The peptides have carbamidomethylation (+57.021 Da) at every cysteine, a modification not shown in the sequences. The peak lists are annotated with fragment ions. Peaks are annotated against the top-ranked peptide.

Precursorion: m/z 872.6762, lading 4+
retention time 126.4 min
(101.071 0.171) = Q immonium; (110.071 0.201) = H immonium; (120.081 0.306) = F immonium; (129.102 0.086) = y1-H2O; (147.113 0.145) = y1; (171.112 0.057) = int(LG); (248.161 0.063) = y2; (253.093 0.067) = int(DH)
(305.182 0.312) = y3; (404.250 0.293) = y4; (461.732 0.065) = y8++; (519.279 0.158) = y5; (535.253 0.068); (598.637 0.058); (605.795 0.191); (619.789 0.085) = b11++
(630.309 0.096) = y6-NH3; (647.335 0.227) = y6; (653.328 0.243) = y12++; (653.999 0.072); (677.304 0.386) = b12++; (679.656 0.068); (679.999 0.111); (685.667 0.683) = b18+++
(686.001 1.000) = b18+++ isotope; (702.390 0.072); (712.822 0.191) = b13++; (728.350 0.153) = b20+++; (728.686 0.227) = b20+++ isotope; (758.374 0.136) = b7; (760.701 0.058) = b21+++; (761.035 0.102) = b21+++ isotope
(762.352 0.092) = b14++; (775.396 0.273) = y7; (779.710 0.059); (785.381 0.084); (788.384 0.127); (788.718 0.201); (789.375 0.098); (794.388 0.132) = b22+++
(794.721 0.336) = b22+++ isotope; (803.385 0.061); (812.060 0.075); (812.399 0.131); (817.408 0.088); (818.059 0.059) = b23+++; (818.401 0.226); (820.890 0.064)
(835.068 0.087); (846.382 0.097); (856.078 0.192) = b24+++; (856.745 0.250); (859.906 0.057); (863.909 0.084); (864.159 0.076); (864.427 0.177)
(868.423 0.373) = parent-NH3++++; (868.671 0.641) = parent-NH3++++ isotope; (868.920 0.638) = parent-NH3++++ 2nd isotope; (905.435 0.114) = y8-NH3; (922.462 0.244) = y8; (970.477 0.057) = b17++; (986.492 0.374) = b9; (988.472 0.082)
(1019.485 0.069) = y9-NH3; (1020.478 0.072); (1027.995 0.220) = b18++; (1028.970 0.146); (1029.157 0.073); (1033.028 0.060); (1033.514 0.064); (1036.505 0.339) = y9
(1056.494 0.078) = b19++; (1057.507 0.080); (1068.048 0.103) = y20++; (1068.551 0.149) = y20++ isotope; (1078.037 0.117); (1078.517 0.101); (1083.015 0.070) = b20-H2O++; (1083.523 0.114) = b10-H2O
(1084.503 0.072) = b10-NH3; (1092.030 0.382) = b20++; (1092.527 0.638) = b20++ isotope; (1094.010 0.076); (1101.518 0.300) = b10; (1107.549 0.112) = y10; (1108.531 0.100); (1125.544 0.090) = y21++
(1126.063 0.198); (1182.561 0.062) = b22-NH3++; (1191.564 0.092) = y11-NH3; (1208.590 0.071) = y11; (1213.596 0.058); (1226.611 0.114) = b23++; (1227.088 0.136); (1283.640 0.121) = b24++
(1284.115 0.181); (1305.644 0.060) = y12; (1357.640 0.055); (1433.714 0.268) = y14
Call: SSQLGREIDDHDAVLRFN(deam)GAPTANFQQDVGTK
Posterior probability: 0.99
Formula: C148H231N45O53
Cleavages seen: 22 of 31
Source protein: Beta-galactoside alpha-2,6-sialyltransferase 1 (ST6GAL1, P15907)
Residues: 195-226
Neutral mass: 3486.676 Da

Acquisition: The analysed material came from Homo sapiens. Experimental condition: method: Q Exactive, LC-MS/MS. Digestion enzyme: trypsin. MS/MS fragmentation: HCD.